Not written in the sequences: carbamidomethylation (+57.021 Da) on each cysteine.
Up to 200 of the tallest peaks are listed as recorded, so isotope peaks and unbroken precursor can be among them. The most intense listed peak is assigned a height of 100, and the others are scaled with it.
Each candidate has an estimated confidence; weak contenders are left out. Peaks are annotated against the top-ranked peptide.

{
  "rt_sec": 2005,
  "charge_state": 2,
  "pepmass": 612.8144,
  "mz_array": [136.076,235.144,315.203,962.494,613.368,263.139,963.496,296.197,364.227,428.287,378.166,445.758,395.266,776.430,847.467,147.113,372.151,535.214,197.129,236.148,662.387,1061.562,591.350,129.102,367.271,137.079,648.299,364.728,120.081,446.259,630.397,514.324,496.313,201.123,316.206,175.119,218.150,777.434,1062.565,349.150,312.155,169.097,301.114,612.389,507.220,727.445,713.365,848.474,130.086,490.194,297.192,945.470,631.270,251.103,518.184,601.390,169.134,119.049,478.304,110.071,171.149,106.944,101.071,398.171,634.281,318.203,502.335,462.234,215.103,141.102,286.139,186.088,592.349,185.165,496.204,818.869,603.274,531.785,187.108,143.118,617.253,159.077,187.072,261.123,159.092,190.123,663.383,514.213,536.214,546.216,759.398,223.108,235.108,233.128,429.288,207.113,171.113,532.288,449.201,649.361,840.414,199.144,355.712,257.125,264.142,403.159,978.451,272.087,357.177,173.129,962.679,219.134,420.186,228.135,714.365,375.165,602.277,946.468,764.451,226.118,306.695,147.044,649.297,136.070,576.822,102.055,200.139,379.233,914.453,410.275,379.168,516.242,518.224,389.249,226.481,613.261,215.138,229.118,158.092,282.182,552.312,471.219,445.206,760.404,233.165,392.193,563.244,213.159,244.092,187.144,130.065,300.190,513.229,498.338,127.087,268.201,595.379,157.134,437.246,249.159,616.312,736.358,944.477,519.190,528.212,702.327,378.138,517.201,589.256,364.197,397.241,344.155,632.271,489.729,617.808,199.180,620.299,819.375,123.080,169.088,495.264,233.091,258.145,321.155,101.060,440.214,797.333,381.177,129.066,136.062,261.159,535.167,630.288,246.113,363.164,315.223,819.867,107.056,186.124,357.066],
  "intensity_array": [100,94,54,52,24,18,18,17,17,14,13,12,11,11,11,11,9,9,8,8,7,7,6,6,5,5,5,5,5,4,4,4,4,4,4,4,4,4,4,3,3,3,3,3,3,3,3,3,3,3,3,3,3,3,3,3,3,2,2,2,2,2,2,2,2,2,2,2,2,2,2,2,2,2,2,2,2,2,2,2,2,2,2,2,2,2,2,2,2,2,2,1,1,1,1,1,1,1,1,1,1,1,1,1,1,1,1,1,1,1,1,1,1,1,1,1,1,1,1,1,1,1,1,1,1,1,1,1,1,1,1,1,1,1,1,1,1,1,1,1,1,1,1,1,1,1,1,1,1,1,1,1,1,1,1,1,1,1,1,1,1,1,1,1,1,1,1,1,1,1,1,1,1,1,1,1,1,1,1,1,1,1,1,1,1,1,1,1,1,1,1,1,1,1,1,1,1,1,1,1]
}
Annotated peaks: 147.113: y1 +K | 218.150: y2 +A | 315.203: y3 +P | 428.287: y4 +L | 591.350: y5 +Y | 662.387: y6 +A | 776.430: y7 +N | 847.467: y8 +A | 962.494: y9 +D | 1061.562: y10 +V | 263.139: b2 +YV | 378.166: b3 +D | 449.201: b4 +A | 563.244: b5 +N | 634.281: b6 +A | 129.102: y1-H2O | 130.086: y1-NH3 | 200.139: y2-H2O | 201.123: y2-NH3 | 297.192: y3-H2O | 410.275: y4-H2O | 759.398: y7-NH3 | 944.477: y9-H2O | 945.470: y9-NH3 | 546.216: b5-NH3 | 617.253: b6-NH3 | 235.144: a2 | 141.102: internal-PA-CO | 158.092: internal-AN-CO | 159.077: internal-DA-CO | 169.097: internal-PA | 186.088: internal-AN | 187.072: internal-DA | 187.108: internal-VD-CO | 207.113: internal-AY-CO | 215.103: internal-VD | 235.108: internal-AY | 257.125: internal-ANA | 282.182: internal-LPA | 286.139: internal-VDA | 301.114: internal-DAN | 349.150: internal-NAY | 372.151: internal-DANA | 420.186: internal-ANAY | 462.234: internal-NAYL | 136.076: imm. Y | 137.079: imm. Y+i | 236.148: a2+i | 264.142: b2+i | 316.206: y3+i | 379.168: b3+i | 429.288: y4+i | 592.349: y5+i | 760.404: y7-NH3+i | 777.434: y7+i | 848.474: y8+i | 946.468: y9-NH3+i | 963.496: y9+i | 1062.565: y10+i
Interpretation: YVDANAYLPAK - 99%
Calculated mass: 1223.6186 Da; Precursor error: -3.6 ppm; Measured neutral mass: 1223.614 Da; Order not fixed by the main ion series: none

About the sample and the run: Peptides were produced with trypsin as the protease. Spectra were recorded on Orbitrap Exploris 480 using HCD fragmentation.